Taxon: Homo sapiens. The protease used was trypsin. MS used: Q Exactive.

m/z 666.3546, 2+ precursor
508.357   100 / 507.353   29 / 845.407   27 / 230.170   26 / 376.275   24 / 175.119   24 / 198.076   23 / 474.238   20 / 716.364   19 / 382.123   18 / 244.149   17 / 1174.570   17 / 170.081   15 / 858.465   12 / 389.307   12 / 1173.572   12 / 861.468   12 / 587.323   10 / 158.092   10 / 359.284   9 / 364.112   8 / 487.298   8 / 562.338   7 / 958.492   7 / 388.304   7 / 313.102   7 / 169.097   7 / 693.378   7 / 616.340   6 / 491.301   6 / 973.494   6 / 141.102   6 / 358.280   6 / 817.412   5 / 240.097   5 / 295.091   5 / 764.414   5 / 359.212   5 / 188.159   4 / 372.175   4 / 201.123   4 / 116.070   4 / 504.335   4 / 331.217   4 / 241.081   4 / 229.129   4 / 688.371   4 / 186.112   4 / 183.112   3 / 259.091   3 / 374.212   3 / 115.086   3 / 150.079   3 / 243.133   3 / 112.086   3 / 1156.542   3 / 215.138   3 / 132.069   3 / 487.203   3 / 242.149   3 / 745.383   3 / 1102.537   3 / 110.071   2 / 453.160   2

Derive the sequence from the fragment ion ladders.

Precursor record: m/z 666.3546 | charge 2+ | neutral mass 1330.695 Da.

The y ions, taken from the C-terminus, build up from water plus a proton (19.018):
y1 175.119: +156.101 = R
y3 374.212: +199.093 = a gap that could be A + Q
y4 487.298: +113.086 = L/I
y5 616.340: +129.042 = E
y6 745.383: +129.043 = E
y7 858.465: +113.082 = L/I
y8 973.494: +115.029 = D
Gap between the last y ion and the whole peptide (MH+): 358.21 = E with the terminal +229.16

b ions in order from the N-terminus, measured from a proton (1.007):
b1 359.212: +358.205 = E with the terminal +229.16
b2 474.238: +115.026 = D
b3 587.323: +113.085 = L/I
b4 716.364: +129.041 = E
b5 845.407: +129.043 = E
b6 958.492: +113.085 = L/I
How far from the last b ion to MH+ minus water? 355.20 = residues left unassigned

From these steps alone: [TMT6plex]-EDLEEL<199.093>R. L is written for L/I.

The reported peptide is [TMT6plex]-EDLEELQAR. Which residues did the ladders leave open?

199.093: QA, 199.096 by calculation
Whole peptide: calculated 1330.693 Da, measured 1330.695.

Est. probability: 99%
Peak identities:
112.09,imm. R-NH3
158.09,y1-NH3
175.12,y1
229.13,y2-NH3
230.17,whole tag
331.22,a1
359.21,b1
372.18,int LEE
374.21,y3
474.24,b2
487.20,int DLEE
487.30,y4
587.32,b3
616.34,y5
688.37,a4
716.36,b4
745.38,y6
817.41,a5
845.41,b5
858.47,y7
958.49,b6
973.49,y8